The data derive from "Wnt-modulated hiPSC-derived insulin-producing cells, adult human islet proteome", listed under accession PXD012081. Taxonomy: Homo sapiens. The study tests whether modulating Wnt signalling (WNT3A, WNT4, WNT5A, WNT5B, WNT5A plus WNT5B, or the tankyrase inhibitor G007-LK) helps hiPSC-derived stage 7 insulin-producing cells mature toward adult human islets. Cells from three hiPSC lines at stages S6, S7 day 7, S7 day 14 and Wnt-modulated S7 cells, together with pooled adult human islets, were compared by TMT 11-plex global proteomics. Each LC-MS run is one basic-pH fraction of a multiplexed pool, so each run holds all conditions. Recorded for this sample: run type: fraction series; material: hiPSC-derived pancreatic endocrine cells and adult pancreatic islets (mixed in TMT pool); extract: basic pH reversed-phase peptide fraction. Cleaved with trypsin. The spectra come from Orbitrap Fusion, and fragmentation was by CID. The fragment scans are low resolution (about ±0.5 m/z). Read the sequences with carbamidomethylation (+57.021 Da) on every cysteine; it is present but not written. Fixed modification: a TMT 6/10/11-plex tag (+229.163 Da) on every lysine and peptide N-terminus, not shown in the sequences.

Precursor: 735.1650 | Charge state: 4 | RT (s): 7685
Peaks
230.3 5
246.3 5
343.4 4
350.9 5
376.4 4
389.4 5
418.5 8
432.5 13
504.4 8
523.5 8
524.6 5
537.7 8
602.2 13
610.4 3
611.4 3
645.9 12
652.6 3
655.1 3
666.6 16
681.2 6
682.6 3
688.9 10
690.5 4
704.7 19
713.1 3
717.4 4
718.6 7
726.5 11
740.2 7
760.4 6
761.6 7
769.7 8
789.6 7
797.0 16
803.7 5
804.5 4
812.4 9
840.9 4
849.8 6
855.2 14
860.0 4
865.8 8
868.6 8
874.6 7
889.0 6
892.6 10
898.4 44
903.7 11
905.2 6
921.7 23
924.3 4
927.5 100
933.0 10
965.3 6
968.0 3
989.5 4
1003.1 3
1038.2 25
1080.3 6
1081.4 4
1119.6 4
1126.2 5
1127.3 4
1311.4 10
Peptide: LKYPLEEFVKENQQEEAR
Conf.: 99%
Monoisotopic mass: 2936.6216 Da
Mass error: +3.2 ppm
Share of listed intensity explained: 41%
Bonds covered: 15 of 17
Species: Homo sapiens
Neutral mass: 2936.631 Da
Stretches of unproven order: F8-V9, A17-R18
Annotation: 898.4 -> b16^3+, 1038.2 -> y15^2+, 666.6 -> b7^2+, 855.2 -> b15^3+, 602.2 -> b6^2+, 432.5 -> b3^2+, 645.9 -> b10^3+, 933.0 -> y13^2+, 688.9 -> b11^3+, 812.4 -> b14^3+, 537.7 -> b5^2+, 504.4 -> y4, 868.6 -> y12^2+, 769.7 -> b13^3+, 874.6 -> y7, 789.6 -> b9^2+, 760.4 -> y6, 350.9 -> b2^2+, 246.3 -> y2, 989.5 -> y14^2+, 1119.6 -> y16^2+, 343.4 -> b1, 968.0 -> b10^2+, 682.6 -> b2-H2O